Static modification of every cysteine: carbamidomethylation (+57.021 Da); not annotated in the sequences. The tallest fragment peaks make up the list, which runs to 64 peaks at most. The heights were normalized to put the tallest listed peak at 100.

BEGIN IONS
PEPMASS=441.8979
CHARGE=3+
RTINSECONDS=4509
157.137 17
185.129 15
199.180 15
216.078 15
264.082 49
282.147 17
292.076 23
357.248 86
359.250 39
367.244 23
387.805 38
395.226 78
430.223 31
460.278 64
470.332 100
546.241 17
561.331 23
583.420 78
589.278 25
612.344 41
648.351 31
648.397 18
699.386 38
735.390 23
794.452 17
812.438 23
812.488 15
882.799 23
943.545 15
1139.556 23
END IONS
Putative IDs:
* ALCMLSSTTAIR	0.90
Modifications: only the fixed ones
Formula: C54H98N16O18S2
Calculated monoisotopic mass: 1322.6686 Da
Share of listed intensity explained: 20%
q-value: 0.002
Fragment ions:
460.278 → y4+
561.331 → y5+
648.351 → y6+
735.390 → y7+
1139.556 → y10+
185.129 → b2+
589.278 → b5+

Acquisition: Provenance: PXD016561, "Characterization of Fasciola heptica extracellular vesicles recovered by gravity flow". The sample was obtained from Fasciola hepatica. The study characterises the protein cargo of extracellular vesicles released in vitro by adult Fasciola hepatica and isolated by a gravity flow dialysis method, comparing it with vesicles from differential centrifugation, and tests their immunomodulatory effects on murine dendritic cells. The deposited data are a shotgun proteomics identification of the gravity-flow vesicles. Sample details: material: extracellular vesicles from excretory-secretory products; time: adult stage, 5 h culture; extract: gravity flow dialysis isolation. Proteins were subjected to digestion with trypsin.